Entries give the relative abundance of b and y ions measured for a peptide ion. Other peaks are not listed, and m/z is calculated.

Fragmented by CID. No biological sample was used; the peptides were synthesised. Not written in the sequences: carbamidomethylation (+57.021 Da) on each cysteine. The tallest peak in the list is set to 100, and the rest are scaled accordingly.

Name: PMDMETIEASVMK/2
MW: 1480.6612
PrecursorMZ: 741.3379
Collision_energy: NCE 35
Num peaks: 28
229.1005 11 b2
278.1533 9 y2
344.1275 61 b3
377.2217 8 y3
389.2124 5 y7(2+)
439.7362 2 y8(2+)
464.2537 18 y4
475.1679 20 b4
504.2575 2 y9(2+)
535.2908 40 y5
569.7778 6 y10(2+)
604.2106 44 b5
627.2913 7 y11(2+)
664.3334 61 y6
692.8115 39 y12(2+)
705.2582 24 b6
777.4175 39 y7
818.3423 8 b7
878.4652 82 y8
947.3849 11 b8
1007.5078 64 y9
1018.4220 11 b9
1105.4540 6 b10
1138.5482 29 y10
1204.5225 3 b11
1253.5752 100 y11
1335.5629 10 b12
1384.6157 14 y12

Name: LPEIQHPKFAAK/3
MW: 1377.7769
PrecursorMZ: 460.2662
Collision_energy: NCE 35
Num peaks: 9
211.1441 6 b2
331.2052 14 y6(2+)
453.2708 6 b4
520.3060 14 y9(2+)
584.8273 69 y10(2+)
616.8430 17 b11(2+)
633.3537 100 y11(2+)
661.4032 6 y6
718.3882 6 b6

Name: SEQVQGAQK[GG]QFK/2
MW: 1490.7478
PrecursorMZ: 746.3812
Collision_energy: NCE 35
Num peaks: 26
217.0819 2 b2
294.1812 6 y2
345.1405 23 b3
422.2398 7 y3
444.2089 21 b4
460.7511 2 y7(2+)
524.7803 2 y8(2+)
535.7649 1 b9(2+)
572.2675 8 b5
574.3146 6 y9(2+)
629.2889 45 b6
638.3439 15 y10(2+)
664.3777 25 y4
673.3284 3 b11(2+)
700.3260 8 b7
702.8651 1 y11(2+)
792.4363 25 y5
828.3846 6 b8
863.4734 17 y6
920.4948 100 y7
1048.5535 44 y8
1070.5225 8 b9
1147.6218 19 y9
1198.5811 7 b10
1275.6804 1 y10
1345.6495 7 b11

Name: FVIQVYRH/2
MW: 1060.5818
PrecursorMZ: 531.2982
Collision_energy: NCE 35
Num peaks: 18
156.0768 6 y1
247.1441 37 b2
287.6584 1 y4(2+)
312.1779 9 y2
351.6877 5 y5(2+)
360.2282 8 b3
408.2298 100 y6(2+)
453.7634 8 b7(2+)
457.7640 13 y7(2+)
475.2412 55 y3
488.2867 12 b4
574.3096 52 y4
587.3552 11 b5
702.3682 66 y5
750.4185 3 b6
815.4523 52 y6
906.5196 55 b7
914.5207 1 y7

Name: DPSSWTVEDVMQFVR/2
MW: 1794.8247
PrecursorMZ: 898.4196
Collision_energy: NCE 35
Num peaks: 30
274.1874 5 y2
300.1190 3 b3
387.1510 5 b4
421.2558 32 y3
549.3143 47 y4
561.7842 1 y9(2+)
573.2303 14 b5
612.3081 1 y10(2+)
674.2780 24 b6
680.3549 61 y5
705.3477 5 y11(2+)
748.8638 2 y12(2+)
773.3464 39 b7
779.4233 32 y6
792.3798 3 y13(2+)
840.9061 9 y14(2+)
894.4502 5 y7
902.3890 2 b8
1017.4160 12 b9
1023.4928 100 y8
1116.4844 38 b10
1122.5612 50 y9
1223.6089 77 y10
1247.5249 26 b11
1375.5835 17 b12
1409.6882 26 y11
1496.7202 9 y12
1522.6519 11 b13
1583.7522 2 y13
1621.7203 29 b14

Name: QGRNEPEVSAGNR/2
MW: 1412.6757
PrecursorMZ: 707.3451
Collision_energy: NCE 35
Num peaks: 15
417.2205 4 y4
456.2314 4 b4
504.2525 13 y5
585.2739 43 b5
603.3209 39 y6
614.8051 13 y11(2+)
643.3158 4 y12(2+)
811.3693 26 b7
829.4163 100 y8
910.4377 9 b8
958.4589 9 y9
997.4697 4 b9
1068.5068 4 b10
1072.5018 17 y10
1239.5713 9 b12